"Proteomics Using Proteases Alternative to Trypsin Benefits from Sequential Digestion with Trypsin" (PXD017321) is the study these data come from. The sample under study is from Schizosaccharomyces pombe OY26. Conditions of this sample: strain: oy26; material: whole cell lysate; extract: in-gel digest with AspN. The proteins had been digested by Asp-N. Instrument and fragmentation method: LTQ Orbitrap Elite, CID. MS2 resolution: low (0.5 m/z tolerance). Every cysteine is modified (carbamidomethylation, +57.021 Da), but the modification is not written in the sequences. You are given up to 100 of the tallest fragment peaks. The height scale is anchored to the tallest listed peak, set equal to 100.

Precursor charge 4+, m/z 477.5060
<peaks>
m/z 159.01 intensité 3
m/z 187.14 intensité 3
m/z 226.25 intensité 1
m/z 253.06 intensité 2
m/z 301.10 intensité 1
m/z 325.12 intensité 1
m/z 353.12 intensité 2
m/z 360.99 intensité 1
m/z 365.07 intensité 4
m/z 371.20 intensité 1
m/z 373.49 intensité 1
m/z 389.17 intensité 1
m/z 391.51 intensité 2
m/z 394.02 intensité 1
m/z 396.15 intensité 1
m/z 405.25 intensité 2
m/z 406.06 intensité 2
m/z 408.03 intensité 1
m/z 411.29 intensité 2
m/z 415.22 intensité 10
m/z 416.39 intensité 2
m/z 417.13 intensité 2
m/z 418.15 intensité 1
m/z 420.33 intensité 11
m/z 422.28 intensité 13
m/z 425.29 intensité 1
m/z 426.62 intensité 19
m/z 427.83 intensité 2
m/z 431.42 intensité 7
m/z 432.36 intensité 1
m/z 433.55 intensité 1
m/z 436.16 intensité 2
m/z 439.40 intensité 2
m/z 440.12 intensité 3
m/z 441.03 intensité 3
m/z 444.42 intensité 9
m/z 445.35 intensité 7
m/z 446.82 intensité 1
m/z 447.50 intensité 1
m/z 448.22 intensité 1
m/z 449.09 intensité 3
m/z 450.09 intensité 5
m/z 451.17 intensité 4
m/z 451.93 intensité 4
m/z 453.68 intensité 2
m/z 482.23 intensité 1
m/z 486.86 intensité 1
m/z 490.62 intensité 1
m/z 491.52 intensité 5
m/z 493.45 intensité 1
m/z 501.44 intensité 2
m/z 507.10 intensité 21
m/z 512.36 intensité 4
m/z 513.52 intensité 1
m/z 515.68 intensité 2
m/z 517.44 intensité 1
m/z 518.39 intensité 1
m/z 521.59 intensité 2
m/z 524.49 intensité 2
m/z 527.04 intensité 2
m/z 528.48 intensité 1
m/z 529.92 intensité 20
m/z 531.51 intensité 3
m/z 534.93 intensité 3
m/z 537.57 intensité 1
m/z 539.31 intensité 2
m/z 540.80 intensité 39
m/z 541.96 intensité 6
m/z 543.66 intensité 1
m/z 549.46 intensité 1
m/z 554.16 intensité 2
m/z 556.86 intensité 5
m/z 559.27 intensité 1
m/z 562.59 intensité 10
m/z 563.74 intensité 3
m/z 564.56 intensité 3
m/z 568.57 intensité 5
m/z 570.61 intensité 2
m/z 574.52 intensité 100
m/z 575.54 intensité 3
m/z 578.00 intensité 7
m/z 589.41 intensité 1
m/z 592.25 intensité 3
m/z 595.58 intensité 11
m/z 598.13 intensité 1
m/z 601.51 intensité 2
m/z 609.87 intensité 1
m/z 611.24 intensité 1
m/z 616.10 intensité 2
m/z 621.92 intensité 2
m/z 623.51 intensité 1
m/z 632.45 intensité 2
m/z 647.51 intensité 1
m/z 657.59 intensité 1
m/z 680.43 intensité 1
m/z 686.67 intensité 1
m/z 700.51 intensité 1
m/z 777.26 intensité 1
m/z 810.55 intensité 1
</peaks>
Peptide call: DATTFEYVKNRPLAPKG
Match probability: 0.99
Calculated monoisotopic mass: 1905.9949 Da
Error: +0.0 ppm
Organism: Schizosaccharomyces pombe
Neutral mass: 1905.995 Da
Ion assignments: [(426.62, "y8 2+"), (574.52, "y15 3+"), (159.01, "a2"), (540.80, "y10 2+ or y14 3+")]